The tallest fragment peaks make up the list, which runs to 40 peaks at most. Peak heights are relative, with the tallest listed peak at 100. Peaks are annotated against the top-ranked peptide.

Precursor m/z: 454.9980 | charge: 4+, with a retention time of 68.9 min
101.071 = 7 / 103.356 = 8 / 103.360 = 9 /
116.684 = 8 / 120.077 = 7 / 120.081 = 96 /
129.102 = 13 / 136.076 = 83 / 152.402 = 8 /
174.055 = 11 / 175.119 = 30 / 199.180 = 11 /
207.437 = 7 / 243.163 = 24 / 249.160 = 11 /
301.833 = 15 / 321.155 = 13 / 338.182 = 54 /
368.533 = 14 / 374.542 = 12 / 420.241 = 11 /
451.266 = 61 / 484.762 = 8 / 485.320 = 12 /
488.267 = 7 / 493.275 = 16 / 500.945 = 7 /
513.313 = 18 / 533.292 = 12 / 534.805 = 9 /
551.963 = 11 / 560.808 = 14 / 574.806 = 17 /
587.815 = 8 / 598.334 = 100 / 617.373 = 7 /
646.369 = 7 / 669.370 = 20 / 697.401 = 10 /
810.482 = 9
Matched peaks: 175.119 y(1), 338.182 y(2), 451.266 y(3), 598.334 y(4), 669.370 y(5), 513.313 b(5), 493.275 b(9)++, 574.806 b(10)++, 321.155 y(2)-NH3, 420.241 b(8)-H2O++, 484.762 b(9)-NH3++, 485.320 a(5), 101.071 immonium Q, 120.081 immonium F, 136.076 immonium Y
Putative peptide: LGRSVSKEQYAFLYR - secure
Molecular formula: C83H129N23O23
Precursor error: -0.2 ppm
Share of listed intensity explained: 68%
Bond coverage: 7 of 14
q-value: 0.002
Organism: Stylophora pistillata
Observed mass: 1815.963 Da

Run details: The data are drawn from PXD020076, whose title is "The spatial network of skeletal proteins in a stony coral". Biological source: Stylophora pistillata. Recorded for this sample: material: skeleton (cleaned skeletal powder); treatment: BS3 cross-linking; extract: EDTA-soluble skeletal organic matrix. enzyme=trypsin. Instrument: Q Exactive HF.